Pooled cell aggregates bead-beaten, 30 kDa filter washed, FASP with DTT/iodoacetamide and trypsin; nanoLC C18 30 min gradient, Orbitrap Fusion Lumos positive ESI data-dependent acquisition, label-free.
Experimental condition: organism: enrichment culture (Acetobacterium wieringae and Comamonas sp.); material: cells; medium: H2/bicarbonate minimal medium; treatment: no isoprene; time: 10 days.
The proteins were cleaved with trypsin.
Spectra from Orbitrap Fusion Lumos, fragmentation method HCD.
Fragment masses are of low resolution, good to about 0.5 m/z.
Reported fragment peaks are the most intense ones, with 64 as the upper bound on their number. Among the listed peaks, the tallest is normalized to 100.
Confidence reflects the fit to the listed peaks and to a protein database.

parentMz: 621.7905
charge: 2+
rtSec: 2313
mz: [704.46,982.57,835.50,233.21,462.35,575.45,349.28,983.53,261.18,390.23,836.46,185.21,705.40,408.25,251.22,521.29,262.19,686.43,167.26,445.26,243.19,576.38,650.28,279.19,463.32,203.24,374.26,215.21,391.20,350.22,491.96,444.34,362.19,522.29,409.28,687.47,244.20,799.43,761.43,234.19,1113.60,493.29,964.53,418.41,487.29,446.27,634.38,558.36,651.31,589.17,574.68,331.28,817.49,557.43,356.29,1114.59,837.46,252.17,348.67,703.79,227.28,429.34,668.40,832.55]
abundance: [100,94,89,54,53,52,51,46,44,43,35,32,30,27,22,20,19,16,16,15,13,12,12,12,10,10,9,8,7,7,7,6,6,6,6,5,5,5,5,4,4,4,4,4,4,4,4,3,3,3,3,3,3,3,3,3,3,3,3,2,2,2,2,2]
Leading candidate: EMFMEILSDK
Estimated probability: 99%
Modified residues: none | Calculated mass: 1241.5672 Da | Precursor mass error: -0.6 ppm | Intensity explained: 84% | Neutral mass: 1241.566 Da | Residues whose order the peaks leave open: D9-K10
Annotated peaks:
m/z 233.21: a2
m/z 243.19: b2-H2O
m/z 261.18: b2
m/z 262.19: y2
m/z 279.19: y5-H2O++
m/z 331.28: y3-H2O
m/z 349.28: y3
m/z 350.22: y3 M+1
m/z 390.23: b3-H2O
m/z 391.20: b3-H2O M+1
m/z 408.25: b3
m/z 409.28: b3 M+1
m/z 418.41: y7++
m/z 444.34: y4-H2O
m/z 445.26: y4-NH3
m/z 446.27: y4-NH3 M+1
m/z 462.35: y4
m/z 463.32: y4 M+1
m/z 491.96: y8++
m/z 521.29: b4-H2O
m/z 558.36: y5-NH3
m/z 575.45: y5
m/z 576.38: y5 M+1
m/z 650.28: b5-H2O
m/z 651.31: b5-H2O M+1
m/z 668.40: b5
m/z 686.43: y6-H2O
m/z 704.46: y6
m/z 705.40: y6 M+1
m/z 817.49: y7-H2O
m/z 835.50: y7
m/z 836.46: y7 M+1
m/z 982.57: y8
m/z 983.53: y8 M+1
m/z 1113.60: y9
m/z 1114.59: y9 M+1